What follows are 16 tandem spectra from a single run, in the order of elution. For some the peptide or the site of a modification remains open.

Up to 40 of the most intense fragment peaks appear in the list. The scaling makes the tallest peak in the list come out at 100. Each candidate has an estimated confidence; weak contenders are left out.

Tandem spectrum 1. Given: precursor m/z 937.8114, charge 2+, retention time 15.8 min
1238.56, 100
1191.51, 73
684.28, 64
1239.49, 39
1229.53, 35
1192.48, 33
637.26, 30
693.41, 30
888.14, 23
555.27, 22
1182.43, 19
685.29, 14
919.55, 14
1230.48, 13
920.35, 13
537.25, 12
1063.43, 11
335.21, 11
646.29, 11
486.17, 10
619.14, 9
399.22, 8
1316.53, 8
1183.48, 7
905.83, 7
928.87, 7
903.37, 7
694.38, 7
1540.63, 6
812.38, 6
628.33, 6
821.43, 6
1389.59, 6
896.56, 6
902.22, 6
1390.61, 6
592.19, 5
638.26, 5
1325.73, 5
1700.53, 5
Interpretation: THC[+57.0215]C[+57.0215]SPC[+57.0215]C[+57.0215]QPTC[+47.9847]C[+57.0215]R (fairly high, 90%)
Modified residues: carbamidomethylation on C3, carbamidomethylation on C4, carbamidomethylation on C7, carbamidomethylation on C8, trioxidation on C12 and carbamidomethylation on C13
Precursor mass error: -0.5 ppm
Bonds covered: 9 of 13
Peaks accounted for: y2 335.21 | b3 399.22 | y3 486.17 | b5-H2O 628.33 | b5 646.29 | y5 684.28 | y5 M+1 685.29 | y6 812.38 | b7 903.37 | parent-H2O 2+ 928.87 | b8 1063.43 | b9 1191.51 | b9 M+1 1192.48 | y9 1229.53 | y9 M+1 1230.48 | y10 1316.53 | b11 1389.59 | b11 M+1 1390.61 | b12 1540.63 | b13 1700.53

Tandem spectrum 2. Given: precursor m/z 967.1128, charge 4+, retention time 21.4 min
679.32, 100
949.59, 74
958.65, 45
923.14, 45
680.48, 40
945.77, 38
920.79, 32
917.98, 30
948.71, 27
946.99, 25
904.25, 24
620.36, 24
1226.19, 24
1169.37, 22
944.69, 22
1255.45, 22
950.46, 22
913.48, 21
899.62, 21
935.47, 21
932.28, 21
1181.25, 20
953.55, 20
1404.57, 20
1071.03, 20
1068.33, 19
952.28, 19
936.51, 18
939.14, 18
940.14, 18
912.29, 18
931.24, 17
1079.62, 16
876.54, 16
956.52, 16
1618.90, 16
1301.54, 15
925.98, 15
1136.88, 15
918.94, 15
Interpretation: TTC[+57.0215]C[+57.0215]RPSC[+57.0215]C[+57.0215]ISSC[+57.0215]C[+57.0215]RPSC[+57.0215]C[+57.0215]ISSC[+57.0215]C[+57.0215]KPSC[+57.0215]C[+57.0215]R picked at isotope +1 (low, 60%)
Peaks accounted for: y5 or b5 679.32 | b22 3+ 913.48 | b18-H2O 2+ 1136.88 | b19 2+ 1226.19 | y29 3+ 1255.45 | y10 1301.54

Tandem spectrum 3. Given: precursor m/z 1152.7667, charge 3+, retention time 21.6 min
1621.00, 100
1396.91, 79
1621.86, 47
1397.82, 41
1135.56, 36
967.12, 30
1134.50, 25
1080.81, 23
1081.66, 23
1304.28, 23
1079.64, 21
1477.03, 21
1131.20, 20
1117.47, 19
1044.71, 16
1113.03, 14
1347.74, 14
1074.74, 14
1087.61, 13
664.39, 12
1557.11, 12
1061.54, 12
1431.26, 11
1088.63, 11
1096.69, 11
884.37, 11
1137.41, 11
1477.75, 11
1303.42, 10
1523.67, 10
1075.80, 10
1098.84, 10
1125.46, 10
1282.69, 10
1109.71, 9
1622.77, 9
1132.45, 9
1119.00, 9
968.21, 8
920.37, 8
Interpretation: TTC[+57.0215]C[+57.0215]RPSC[+57.0215]C[+57.0215]VSSC[+57.0215]C[+57.0215]RPQC[+57.0215]C[+57.0215]QSVC[+57.0215]C[+57.0215]QPT (fairly high, 90%)
Modified residues: carbamidomethylation on C3, carbamidomethylation on C4, carbamidomethylation on C8, carbamidomethylation on C9, carbamidomethylation on C13, carbamidomethylation on C14, carbamidomethylation on C18, carbamidomethylation on C19, carbamidomethylation on C23 and carbamidomethylation on C24
Precursor mass error: +4.9 ppm
Bonds covered: 7 of 26
Termini: one end was not made by the enzyme
Peaks accounted for: b15 2+ 967.12 | y16 2+ 1044.71 | y18 2+ 1137.41 | b20 2+ 1303.42 | b22 2+ 1396.91 | b23 2+ 1477.03 | b25 2+ 1621.00

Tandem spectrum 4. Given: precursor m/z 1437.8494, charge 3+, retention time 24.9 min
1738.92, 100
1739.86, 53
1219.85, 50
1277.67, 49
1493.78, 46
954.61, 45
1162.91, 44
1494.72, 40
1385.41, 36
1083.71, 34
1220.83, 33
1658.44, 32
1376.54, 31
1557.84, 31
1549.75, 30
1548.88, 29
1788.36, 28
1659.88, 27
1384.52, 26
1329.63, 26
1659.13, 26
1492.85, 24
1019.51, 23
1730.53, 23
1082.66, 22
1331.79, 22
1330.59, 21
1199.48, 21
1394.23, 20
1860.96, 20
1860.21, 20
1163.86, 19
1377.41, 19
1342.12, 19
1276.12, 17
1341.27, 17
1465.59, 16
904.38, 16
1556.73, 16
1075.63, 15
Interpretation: VSSC[+57.0215]C[+57.0215]GSVC[+57.0215]SDQGC[+57.0215]SQDLC[+57.0215]QETC[+57.0215]C[+57.0215]RPSC[+57.0215]C[+57.0215]Q[+0.9840]TTC[+57.0215]C[+57.0215]R (low, 45%) or VSSC[+57.0215]C[+57.0215]GSVC[+57.0215]SDQGC[+57.0215]SQDLC[+57.0215]Q[+0.9840]ETC[+57.0215]C[+57.0215]RPSC[+57.0215]C[+57.0215]QTTC[+57.0215]C[+57.0215]R (very low, 10%) or VSSC[+57.0215]C[+57.0215]GSVC[+57.0215]SDQGC[+57.0215]SQDLC[+57.0215]QETC[+57.0215]C[+57.0215]R[+0.9840]PSC[+57.0215]C[+57.0215]QTTC[+57.0215]C[+57.0215]R (very low, 5%) or VSSC[+57.0215]C[+57.0215]GSVC[+57.0215]SDQGC[+57.0215]SQDLC[+57.0215]QETC[+57.0215]C[+57.0215]RPSC[+57.0215]C[+57.0215]QTTC[+57.0215]C[+57.0215]R[+0.9840] (very low, 5%)
Localization is not certain.
Peaks accounted for (top candidate): y14 2+ 954.61 | y17 2+ 1162.91 | b11 1199.48 | y18 2+ 1219.85 | y20 2+ 1341.27 | b13 or y21 2+ 1384.52 | y23 2+ 1492.85 | y26 2+ 1658.44

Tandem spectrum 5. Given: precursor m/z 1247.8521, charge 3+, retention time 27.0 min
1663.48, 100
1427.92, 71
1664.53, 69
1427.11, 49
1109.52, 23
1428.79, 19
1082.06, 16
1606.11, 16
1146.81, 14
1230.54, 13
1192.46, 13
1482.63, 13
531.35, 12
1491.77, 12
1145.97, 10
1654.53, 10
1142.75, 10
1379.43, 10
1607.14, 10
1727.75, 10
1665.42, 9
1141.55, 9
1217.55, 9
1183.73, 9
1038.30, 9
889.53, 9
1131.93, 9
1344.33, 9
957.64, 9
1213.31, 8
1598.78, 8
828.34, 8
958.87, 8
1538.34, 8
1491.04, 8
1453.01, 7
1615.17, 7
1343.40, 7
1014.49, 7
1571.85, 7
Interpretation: C[+57.0215]QQPSC[+57.0215]QPAC[+57.0215]C[+57.0215]TTSC[+57.0215]C[+57.0215]RPSSSVSLLC[+57.0215]HPVC[+57.0215]R picked at isotope +1 (medium, 70%) or C[+57.0215]QQPSC[+57.0215]Q[+0.9840]PAC[+57.0215]C[+57.0215]TTSC[+57.0215]C[+57.0215]RPSSSVSLLC[+57.0215]HPVC[+57.0215]R (very low, 15%)
Either deamidation, or the instrument picked a heavier isotope.
Source protein: Keratin-associated protein 10-11 (KRTAP10-11, P60412)
Peaks accounted for (top candidate): y4 531.35 | y6 828.34 | b7 889.53 | y17 2+ 1038.30 | y19 2+ 1131.93 | y9 1141.55 | b10 1217.55 | b23 2+ 1344.33 | y24 2+ 1427.11 | y25 2+ 1491.04 | y14 1598.78 | b28 2+ or y28-NH3 2+ 1654.53

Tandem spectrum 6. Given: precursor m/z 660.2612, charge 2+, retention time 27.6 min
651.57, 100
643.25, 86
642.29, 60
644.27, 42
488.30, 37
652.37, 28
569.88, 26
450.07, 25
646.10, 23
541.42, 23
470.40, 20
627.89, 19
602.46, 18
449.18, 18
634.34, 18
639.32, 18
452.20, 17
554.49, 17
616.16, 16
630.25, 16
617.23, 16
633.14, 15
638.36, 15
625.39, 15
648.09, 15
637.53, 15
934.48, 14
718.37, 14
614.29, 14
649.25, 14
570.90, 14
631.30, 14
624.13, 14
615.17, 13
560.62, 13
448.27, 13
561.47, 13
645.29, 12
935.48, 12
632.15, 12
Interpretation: SRC[+57.0215]GPC[+57.0215]N[+0.9840]TFGY (fairly high, 90%)
Modified residues: carbamidomethylation on C3, carbamidomethylation on C6 and deamidation on N7
Precursor mass error: +0.6 ppm
Bonds covered: 2 of 10
Source protein: Keratin, type I cuticular Ha3-II (KRT33B, Q14525)
Peaks accounted for: parent-H2O 2+ 651.57 | b6 718.37 | b8 934.48

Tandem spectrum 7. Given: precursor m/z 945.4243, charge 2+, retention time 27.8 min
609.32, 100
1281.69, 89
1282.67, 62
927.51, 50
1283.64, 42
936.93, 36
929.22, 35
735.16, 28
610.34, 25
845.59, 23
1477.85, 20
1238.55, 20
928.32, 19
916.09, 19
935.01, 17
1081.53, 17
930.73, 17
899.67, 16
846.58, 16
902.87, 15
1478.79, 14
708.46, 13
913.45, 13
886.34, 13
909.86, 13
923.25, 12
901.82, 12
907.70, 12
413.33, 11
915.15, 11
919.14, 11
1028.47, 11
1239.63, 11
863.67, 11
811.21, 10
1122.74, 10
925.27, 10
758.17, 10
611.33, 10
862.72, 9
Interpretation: TVYC[+57.0215]KPIC[+57.0215]C[+57.0215]VPVC[+47.9847]SR (low, 40%)
Peaks accounted for: y3 413.33 | y5 609.32 | y5 M+1 610.34 | y6 708.46 | y13 2+ or b7-NH3 845.59 | y8 1028.47 | y10 1238.55 | y10 M+1 1239.63 | b10 1281.69 | b10 M+1 1282.67 | b12 1477.85 | b12 M+1 1478.79

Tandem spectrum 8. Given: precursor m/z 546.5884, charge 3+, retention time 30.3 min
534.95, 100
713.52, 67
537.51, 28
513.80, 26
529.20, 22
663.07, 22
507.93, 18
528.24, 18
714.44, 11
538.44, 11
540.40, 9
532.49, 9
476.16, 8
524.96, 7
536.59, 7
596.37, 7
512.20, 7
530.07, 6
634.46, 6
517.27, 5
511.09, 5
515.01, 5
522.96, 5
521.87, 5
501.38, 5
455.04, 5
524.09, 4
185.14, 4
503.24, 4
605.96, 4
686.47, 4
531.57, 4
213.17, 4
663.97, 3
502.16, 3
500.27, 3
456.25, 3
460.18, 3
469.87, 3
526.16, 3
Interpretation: [+42.0106]-GLTGGFGSHSVC[+57.0215]GGFR (medium, 80%)
Peaks accounted for: a2 185.14 | b2 213.17 | y8 2+ 460.18 | y15 3+ 513.80 | b11 2+ 521.87 | y10 2+ 532.49 | y5 596.37 | y11 2+ 605.96 | y12 2+ 634.46 | y13 2+ 663.07 | y14 2+ 713.52

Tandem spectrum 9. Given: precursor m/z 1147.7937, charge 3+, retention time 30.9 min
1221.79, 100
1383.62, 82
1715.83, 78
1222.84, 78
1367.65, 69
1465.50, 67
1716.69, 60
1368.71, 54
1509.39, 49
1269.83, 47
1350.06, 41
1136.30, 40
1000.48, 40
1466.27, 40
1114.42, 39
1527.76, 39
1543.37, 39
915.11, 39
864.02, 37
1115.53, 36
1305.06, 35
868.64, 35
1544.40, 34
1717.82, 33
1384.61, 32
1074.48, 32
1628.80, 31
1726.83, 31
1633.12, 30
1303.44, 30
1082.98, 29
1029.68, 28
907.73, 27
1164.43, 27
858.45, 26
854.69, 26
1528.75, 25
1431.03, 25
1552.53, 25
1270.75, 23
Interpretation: VSC[+47.9847]HTTC[+57.0215]YRPTC[+57.0215]VISTC[+57.0215]PRPLC[+57.0215]C[+57.0215]ASSC[+57.0215]C[+57.0215] (very low, 35%)
Peaks accounted for: y14 2+ 858.45 | b14 2+ 864.02 | b15 2+ 907.73 | y15 2+ 915.11 | b8 1000.48 | y9 1114.42 | b19 2+ 1164.43 | y20 2+ 1221.79 | b21 2+ 1269.83 | y21 2+ 1303.44 | b22 2+ 1350.06 | y11 1367.65 | y11 M+1 1368.71 | b24 2+ 1465.50 | y12 1527.76 | y12 M+1 1528.75 | b26 2+ 1552.53 | y13 1628.80 | y14 1715.83 | y14 M+1 1716.69 | b14 1726.83

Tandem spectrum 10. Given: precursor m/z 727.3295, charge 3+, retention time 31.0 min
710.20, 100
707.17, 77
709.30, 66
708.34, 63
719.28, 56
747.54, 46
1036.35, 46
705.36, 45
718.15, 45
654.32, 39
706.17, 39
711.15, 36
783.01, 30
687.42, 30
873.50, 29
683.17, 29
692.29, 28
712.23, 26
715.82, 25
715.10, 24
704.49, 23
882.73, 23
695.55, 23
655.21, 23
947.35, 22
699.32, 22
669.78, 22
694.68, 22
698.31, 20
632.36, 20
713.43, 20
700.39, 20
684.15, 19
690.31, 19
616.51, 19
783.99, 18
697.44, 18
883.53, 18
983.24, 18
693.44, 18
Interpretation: SKAEAEAWYQC[+47.9847]RYEELR (fairly high, 85%)
Modified residues: trioxidation on C11
Precursor mass error: +1.2 ppm
Bonds covered: 6 of 16
Source protein: Keratin, type II cuticular Hb2 (KRT82, Q9NSB4)
Peaks accounted for: y9 2+ 654.32 | b7 687.42 | y5 709.30 | y10 2+ 747.54 | y11 2+ 783.01 | b8 or b14-H2O 2+ 873.50 | b14 2+ or y13 2+ 882.73 | y14 2+ or b15 2+ 947.35 | y15 2+ 983.24 | b9 1036.35

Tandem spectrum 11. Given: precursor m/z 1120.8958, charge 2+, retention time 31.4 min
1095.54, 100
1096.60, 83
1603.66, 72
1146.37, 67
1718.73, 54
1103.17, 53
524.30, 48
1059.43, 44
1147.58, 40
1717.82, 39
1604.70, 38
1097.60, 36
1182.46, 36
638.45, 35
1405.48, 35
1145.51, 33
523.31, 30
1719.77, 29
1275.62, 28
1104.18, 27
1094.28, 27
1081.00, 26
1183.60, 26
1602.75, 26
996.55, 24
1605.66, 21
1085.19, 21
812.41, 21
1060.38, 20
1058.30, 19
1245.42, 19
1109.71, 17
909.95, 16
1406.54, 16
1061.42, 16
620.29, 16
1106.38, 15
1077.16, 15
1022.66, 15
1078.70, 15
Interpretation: TTC[+57.0215]FQPTC[+57.0215]VSSC[+57.0215]C[+57.0215]Q[+0.9840]PSC[+57.0215]C[+57.0215] (fairly high, 85%)
Modified residues: carbamidomethylation on C3, carbamidomethylation on C8, carbamidomethylation on C12, carbamidomethylation on C13, deamidation on Q14, carbamidomethylation on C17 and carbamidomethylation on C18
Precursor mass error: -0.0 ppm
Bonds covered: 7 of 17
Peaks accounted for: y4 523.31 | b5-H2O 620.29 | b5 638.45 | y6 812.41 | b8 996.55 | y8 1059.43 | y8 M+1 1060.38 | b9 1095.54 | b9 M+1 1096.60 | y9 1146.37 | b10 1182.46 | b10 M+1 1183.60 | y10 1245.42 | y11 1405.48 | y11 M+1 1406.54 | y13 1603.66 | y13 M+1 1604.70 | b14 1718.73 | b14 M+1 1719.77

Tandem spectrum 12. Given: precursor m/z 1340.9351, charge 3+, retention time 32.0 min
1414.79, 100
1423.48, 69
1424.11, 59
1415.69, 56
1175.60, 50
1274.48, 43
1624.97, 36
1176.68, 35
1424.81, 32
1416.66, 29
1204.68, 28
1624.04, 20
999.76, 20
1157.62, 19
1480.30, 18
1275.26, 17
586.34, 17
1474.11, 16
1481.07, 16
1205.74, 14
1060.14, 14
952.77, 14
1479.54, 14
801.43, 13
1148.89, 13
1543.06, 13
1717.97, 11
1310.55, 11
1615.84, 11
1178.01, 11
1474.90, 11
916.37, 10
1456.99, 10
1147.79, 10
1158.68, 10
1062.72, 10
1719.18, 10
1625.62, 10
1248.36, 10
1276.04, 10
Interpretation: SLLESEDC[+57.0215]KLPSNPC[+57.0215]ATTN[+0.9840]AC[+57.0215]EKPIGSC[+57.0215]VTNPC[+57.0215]GPR (low, 50%) or SLLESEDC[+57.0215]KLPSN[+0.9840]PC[+57.0215]ATTNAC[+57.0215]EKPIGSC[+57.0215]VTNPC[+57.0215]GPR (very low, 25%)
Localization is not certain.
Peaks accounted for (top candidate): y5 586.34 | y7 801.43 | b8-H2O or y16 2+ 916.37 | y19 2+ or b19 2+ 1060.14 | b9 1062.72 | y10 or a10 1147.79 | b10-H2O 1157.62 | b10-H2O M+1 1158.68 | b10 or b21 2+ 1175.60 | y11 1204.68 | y11 M+1 1205.74 | y34 3+ or y23 2+ 1274.48 | y13 1414.79 | y13 M+1 1415.69 | y26 2+ 1423.48 | y27 2+ 1480.30 | y14 1543.06

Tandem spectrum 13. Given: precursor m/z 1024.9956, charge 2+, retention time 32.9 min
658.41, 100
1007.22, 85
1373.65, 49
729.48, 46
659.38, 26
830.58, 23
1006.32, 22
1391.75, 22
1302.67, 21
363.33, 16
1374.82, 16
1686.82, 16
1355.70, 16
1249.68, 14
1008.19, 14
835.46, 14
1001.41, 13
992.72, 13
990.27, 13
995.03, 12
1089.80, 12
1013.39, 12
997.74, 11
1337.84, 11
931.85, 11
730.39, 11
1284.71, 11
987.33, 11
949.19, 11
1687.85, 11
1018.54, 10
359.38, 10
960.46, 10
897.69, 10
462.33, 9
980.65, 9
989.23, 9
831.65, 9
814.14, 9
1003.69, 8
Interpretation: [+42.0106]-GGVVC[+57.0215]GDLC[+57.0215]ASTTAPVVSTR (medium, 80%)
Peaks accounted for: y3 363.33 | y4 462.33 | y6 658.41 | y7 729.48 | y7 M+1 730.39 | y8 830.58 | y8 M+1 831.65 | y17 2+ 897.69 | y9 931.85 | b9 960.46 | b10-H2O 1013.39 | y10 1018.54 | y11 1089.80 | y12 1249.68 | b13-H2O 1302.67 | b14-H2O 1373.65 | b14-H2O M+1 1374.82 | b14 1391.75 | b17 1686.82 | b17 M+1 1687.85

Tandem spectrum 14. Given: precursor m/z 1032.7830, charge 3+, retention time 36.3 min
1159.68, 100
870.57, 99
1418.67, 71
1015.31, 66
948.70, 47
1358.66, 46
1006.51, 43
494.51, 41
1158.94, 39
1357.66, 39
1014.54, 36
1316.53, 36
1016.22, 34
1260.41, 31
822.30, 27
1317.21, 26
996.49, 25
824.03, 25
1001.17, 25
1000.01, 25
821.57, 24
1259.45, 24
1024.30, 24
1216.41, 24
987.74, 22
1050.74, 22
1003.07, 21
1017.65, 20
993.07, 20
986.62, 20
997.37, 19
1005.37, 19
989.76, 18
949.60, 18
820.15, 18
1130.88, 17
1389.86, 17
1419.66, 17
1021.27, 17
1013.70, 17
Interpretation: TC[+57.0215]GFNSIGC[+57.0215]GFRPGNFSC[+47.9847]VSAC[+57.0215]GPRPSR (very low, 30%)
Peaks accounted for: y9 2+ 494.51 | y15 2+ 822.30 | y16 2+ 870.57 | y17 2+ 948.70 | y19 2+ 1050.74 | y20 2+ 1130.88 | y21 2+ 1158.94 | y23 2+ 1259.45 | y24 2+ 1316.53 | b12 1357.66 | y25 2+ 1389.86

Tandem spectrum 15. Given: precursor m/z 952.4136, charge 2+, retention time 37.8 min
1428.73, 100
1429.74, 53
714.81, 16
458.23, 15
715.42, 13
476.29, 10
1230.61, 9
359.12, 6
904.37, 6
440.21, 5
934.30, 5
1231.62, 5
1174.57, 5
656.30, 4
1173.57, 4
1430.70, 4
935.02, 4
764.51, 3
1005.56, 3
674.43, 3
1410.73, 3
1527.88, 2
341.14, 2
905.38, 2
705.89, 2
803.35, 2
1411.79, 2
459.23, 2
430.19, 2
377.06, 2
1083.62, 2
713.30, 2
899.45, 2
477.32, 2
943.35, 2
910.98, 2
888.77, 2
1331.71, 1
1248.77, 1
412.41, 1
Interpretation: [+42.0106]-SC[+57.0215]SVPTGPATTFC[+57.0215]SFDK (fairly high, 85%)
Modified residues: acetylation on the N-terminus, carbamidomethylation on C2 and carbamidomethylation on C13
Precursor mass error: -0.1 ppm
Bonds covered: 8 of 16
Source protein: Keratin-associated protein 3-1 (KRTAP3-1, Q9BYR8)
Peaks accounted for: b3-H2O 359.12 | b4-H2O 458.23 | b4 476.29 | b4 M+1 477.32 | b6 674.43 | y13-H2O 2+ 705.89 | y13 2+ 714.81 | y14 2+ 764.51 | y6 803.35 | b9 899.45 | y7 904.37 | y7 M+1 905.38 | y8 1005.56 | b11-H2O 1083.62 | y10 1173.57 | y11 1230.61 | y12 1331.71 | y13-H2O 1410.73 | y13 1428.73 | y13 M+1 1429.74 | y14 1527.88

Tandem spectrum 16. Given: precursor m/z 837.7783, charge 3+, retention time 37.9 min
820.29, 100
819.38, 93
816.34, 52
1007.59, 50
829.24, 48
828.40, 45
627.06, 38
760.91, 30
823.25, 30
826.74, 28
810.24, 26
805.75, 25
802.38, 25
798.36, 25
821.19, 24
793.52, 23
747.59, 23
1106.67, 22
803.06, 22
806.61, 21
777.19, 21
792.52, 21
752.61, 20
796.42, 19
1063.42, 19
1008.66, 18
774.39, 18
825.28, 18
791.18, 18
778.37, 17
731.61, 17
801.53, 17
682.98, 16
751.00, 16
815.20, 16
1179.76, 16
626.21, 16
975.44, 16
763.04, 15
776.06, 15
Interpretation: LAAELNKFM[+15.9949]LEKVTEDTSSVLR picked at isotope +1 (medium, 70%)
Peaks accounted for: b13 2+ or y19 3+ 752.61 | b14 2+ 803.06 | b17 2+ 975.44 | y9 1007.59 | y9 M+1 1008.66 | y10 1106.67

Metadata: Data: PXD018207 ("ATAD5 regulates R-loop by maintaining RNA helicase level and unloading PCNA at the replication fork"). The origin of the sample is Homo sapiens. Sample conditions: strain: HEK293T; material: nuclear extract; extract: Strep-Tactin pull-down. Cleaved with trypsin. Acquisition: CID on Orbitrap Fusion Lumos. Fragments were measured at unit resolution, so match them within 0.5 m/z.